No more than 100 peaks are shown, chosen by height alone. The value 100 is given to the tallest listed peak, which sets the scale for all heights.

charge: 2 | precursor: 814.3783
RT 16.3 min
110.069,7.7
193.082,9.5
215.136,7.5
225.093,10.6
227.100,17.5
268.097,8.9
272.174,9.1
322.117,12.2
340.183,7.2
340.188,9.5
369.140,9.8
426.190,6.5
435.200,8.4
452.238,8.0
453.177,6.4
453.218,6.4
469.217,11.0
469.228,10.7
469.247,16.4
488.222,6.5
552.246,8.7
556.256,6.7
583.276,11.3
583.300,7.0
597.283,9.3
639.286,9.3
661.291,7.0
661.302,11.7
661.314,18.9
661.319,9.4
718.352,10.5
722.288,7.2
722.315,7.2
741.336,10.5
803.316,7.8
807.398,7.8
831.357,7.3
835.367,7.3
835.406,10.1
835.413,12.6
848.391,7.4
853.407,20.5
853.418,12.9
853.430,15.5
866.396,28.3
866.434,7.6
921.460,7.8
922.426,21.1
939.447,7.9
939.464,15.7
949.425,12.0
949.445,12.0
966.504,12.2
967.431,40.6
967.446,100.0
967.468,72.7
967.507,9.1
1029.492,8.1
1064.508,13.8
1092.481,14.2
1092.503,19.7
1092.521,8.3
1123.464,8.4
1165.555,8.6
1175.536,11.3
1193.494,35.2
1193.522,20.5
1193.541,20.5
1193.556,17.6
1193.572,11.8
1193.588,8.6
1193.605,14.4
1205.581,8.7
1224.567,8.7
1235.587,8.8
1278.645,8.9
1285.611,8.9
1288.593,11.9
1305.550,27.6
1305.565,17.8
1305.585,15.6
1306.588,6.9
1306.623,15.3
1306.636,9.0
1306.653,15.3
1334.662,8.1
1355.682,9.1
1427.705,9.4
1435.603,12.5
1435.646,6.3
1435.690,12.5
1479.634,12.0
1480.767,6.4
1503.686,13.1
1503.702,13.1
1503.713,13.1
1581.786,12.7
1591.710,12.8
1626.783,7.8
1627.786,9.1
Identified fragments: 193.082 y2 | 322.117 y3 | 435.200 y4 | 661.302 y6 | 853.407 b8 | 967.446 b9 | 1064.508 b10 | 1193.541 b11 | 597.283 b11(2+) | 1306.623 b12 | 1435.646 b13 | 718.352 b13(2+) | 722.315 b7-H2O | 835.406 b8-H2O | 949.445 b9-H2O | 1175.536 b11-H2O | 1288.593 b12-H2O | 939.447 a9 | 1165.555 a11 | 1278.645 a12 | 340.188 internal PEL | 469.228 internal PELE | 556.256 internal PELES | 110.069 immonium H
Candidate: TGEDIHSLNPELESS
Match probability: 90%
PTMs: none; Elemental formula: C67H106N18O29; Theoretical neutral mass: 1626.7373 Da; Error: +2.9 ppm; Matched intensity: 26%; Bond coverage: 6 of 14; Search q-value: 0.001; Species: Homo sapiens; Measured neutral mass: 1626.742 Da; Order taken from the database: T1-L8

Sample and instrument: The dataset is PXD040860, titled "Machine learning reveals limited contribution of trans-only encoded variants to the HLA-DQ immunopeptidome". The analysed material came from Homo sapiens. Experimental condition: run type: fraction series; strain: IHW09023; material: HLA-homozygous B lymphoblastoid cells; medium: RPMI with 15% fetal bovine serum and sodium pyruvate; extract: HLA-DQ-bound peptides (SPVL3 antibody affinity eluate); fraction: RP-HPLC fraction 19. Protease digestion: not performed. MS instrument: TripleTOF 5600.